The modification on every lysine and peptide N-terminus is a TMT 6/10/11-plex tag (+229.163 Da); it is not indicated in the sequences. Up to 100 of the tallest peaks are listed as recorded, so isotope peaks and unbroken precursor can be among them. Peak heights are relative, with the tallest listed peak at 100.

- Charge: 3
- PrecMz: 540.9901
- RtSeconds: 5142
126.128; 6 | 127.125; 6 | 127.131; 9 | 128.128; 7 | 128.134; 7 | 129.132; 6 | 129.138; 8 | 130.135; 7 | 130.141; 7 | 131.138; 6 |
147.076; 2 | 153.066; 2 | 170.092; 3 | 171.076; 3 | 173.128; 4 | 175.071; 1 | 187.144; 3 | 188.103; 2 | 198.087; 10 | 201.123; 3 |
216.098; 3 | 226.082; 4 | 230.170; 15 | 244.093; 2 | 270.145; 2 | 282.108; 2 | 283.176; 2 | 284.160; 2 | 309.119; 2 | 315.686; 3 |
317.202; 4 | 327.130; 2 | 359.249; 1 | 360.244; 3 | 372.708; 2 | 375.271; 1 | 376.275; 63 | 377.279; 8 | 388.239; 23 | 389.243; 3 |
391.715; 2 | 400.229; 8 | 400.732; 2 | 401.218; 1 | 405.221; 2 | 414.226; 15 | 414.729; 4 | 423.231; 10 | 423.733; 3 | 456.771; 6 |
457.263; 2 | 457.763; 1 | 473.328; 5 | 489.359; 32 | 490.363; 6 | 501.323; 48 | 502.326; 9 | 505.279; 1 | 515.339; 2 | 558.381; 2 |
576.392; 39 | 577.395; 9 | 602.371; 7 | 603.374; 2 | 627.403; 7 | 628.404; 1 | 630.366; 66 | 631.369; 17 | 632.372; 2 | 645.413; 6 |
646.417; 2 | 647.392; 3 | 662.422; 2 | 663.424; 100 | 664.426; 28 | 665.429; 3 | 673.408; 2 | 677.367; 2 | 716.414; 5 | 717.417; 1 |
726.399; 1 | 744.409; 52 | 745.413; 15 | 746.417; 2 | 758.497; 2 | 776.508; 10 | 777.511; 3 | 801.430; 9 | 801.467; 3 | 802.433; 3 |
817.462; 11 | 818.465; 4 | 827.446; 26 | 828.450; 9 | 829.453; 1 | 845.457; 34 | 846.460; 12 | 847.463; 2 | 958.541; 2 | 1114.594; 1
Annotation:
- y1 +K, 376.275
- y2 +L, 489.359
- y3 +S, 576.392
- y4 +S, 663.424
- y5 +L, 776.508
- b1 +S, 317.202
- b2 +A, 388.239
- b3 +L, 501.323
- b4 +E, 630.366
- b5 +N, 744.409
- b6 +T, 845.457
- b7 +L, 958.541
- y1-NH3, 359.249
- y3-H2O, 558.381
- y4-H2O, 645.413
- y5-H2O, 758.497
- b5-H2O, 726.399
- b6-H2O, 827.446
- b9-H2O, 1114.594
- a2, 360.244
- a3, 473.328
- a4, 602.371
- a5, 716.414
- a6, 817.462
- SS-CO internal, 147.076
- LS-CO internal, 173.128
- SS internal, 175.071
- NT-CO internal, 188.103
- NT-H2O internal, 198.087
- LS internal, 201.123
- NT internal, 216.098
- EN-H2O internal, 226.082
- EN internal, 244.093
- tag ion, 230.170
- reporter ion, 126.128
- reporter ion, 127.125
- reporter ion, 127.131
- reporter ion, 128.128
- reporter ion, 128.134
- reporter ion, 129.132
- reporter ion, 129.138
- reporter ion, 130.135
- reporter ion, 130.141
- reporter ion, 131.138
- y1 M+1, 377.279
- b2 M+1, 389.243
- y2 M+1, 490.363
- b3 M+1, 502.326
- y3 M+1, 577.395
- a4 M+1, 603.374
- b4 M+1, 631.369
- b4 M+2, 632.372
- y4-H2O M+1, 646.417
- y4 M+1, 664.426
- y4 M+2, 665.429
- a5 M+1, 717.417
- b5 M+1, 745.413
- b5 M+2, 746.417
- y5 M+1, 777.511
- a6 M+1, 818.465
- b6-H2O M+1, 828.450
- b6-H2O M+2, 829.453
- b6 M+1, 846.460
- b6 M+2, 847.463
Candidates, best first:
- SALENTLSSLK, 0.99
Mass error: -0.9 ppm | Share of listed intensity explained: 87% | Cleavages seen: 10 of 10 | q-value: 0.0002 | Protein match: Aldo-keto reductase 1B (Ar1, M9PF61) | Protein positions: 126-136 | Measured neutral mass: 1619.948 Da | Order not fixed by the main ion series: none

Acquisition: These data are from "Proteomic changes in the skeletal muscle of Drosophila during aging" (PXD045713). Source organism: Drosophila melanogaster. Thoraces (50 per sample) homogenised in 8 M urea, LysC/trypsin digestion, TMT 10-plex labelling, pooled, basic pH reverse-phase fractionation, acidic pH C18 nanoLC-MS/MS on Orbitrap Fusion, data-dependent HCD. Proteins were proteolysed with trypsin. Acquired on Orbitrap Fusion with HCD.